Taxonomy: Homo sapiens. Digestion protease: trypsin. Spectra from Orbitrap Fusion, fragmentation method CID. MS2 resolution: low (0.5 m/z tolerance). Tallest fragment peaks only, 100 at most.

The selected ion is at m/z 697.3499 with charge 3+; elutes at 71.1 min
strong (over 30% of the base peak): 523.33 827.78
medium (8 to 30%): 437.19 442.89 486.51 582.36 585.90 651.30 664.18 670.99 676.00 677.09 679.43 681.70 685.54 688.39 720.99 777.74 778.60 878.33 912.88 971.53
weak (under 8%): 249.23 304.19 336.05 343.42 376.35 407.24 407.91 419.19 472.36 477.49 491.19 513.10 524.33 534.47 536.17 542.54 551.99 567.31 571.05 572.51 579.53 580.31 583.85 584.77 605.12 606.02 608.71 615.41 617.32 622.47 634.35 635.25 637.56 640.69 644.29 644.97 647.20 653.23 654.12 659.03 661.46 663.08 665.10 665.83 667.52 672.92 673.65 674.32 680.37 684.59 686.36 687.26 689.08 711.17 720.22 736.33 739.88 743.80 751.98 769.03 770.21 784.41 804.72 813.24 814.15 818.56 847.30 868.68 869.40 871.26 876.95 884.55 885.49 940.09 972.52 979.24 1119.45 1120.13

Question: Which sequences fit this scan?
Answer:
* [TMT6plex]-IATK[Acetyl]QASPEEIDVTSDD	99%

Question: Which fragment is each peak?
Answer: [(336.05, "y3"), (437.19, "y4"), (536.17, "y5"), (651.30, "y6"), (1119.45, "y10"), (685.54, "b4"), (884.55, "b6"), (442.89, "b6²⁺"), (971.53, "b7"), (486.51, "b7²⁺"), (664.18, "b10²⁺"), (777.74, "b12²⁺"), (827.78, "b13²⁺"), (878.33, "b14²⁺"), (912.88, "b15-H2O²⁺ or b15-NH3²⁺"), (686.36, "b4 M+1"), (885.49, "b6 M+1"), (972.52, "b7 M+1")]

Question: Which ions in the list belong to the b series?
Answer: b4, b6, b7, b10, b12, b13 and b14.

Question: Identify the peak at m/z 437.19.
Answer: It is y4 at m/z 437.19: the last 4 residues (TSDD), charge 1+.

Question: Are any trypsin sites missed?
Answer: Count: 0.